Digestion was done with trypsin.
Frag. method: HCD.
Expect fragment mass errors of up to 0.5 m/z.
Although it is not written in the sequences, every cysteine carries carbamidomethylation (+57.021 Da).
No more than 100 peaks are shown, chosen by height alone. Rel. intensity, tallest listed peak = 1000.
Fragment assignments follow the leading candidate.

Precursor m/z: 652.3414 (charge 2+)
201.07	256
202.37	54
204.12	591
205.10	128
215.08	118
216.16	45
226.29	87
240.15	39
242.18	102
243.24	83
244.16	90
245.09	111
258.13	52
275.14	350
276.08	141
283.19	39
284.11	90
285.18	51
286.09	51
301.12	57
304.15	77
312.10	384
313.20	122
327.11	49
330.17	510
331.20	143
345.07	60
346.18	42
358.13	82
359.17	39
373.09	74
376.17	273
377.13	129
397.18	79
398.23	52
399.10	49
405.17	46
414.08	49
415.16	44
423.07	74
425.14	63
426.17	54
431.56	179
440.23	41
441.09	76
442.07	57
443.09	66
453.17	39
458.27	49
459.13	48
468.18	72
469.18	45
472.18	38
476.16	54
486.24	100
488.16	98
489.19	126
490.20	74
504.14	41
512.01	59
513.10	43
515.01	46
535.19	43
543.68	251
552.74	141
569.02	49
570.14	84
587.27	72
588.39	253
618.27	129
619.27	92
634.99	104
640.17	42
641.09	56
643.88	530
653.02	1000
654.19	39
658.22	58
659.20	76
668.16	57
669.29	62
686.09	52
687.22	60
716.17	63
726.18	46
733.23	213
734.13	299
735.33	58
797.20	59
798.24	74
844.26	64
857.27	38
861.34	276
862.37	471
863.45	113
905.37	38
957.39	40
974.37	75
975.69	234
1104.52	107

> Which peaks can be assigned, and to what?
204.12 [y2] | 330.17 [b3] | 312.10 [b3-H2O] | 275.14 [y3] | 861.34 [y8] | 376.17 [y4] | 201.07 [b2] | 733.23 [y7] | 431.56 [y8^2] | 618.27 [y6] | 489.19 [y5] | 358.13 [y4-H2O or y7-H2O^2] | 974.37 [y9] | 443.09 [b4] | 425.14 [b4-H2O] | 669.29 [b6-NH3] | 258.13 [y3-NH3] | 957.39 [y9-NH3] | 472.18 [y5-NH3]

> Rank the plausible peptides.
1. EAEIKDELTAGK (0.99)

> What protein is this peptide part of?
Ketol-acid reductoisomerase (NADP(+)) (ilvC, P37253), residues 90 to 101.

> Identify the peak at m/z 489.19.
Peak at m/z 489.19, assigned y5: the last 5 residues (LTAGK), charge 1+.

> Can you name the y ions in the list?
y2, y3, y4, y5, y6, y7, y8 and y9.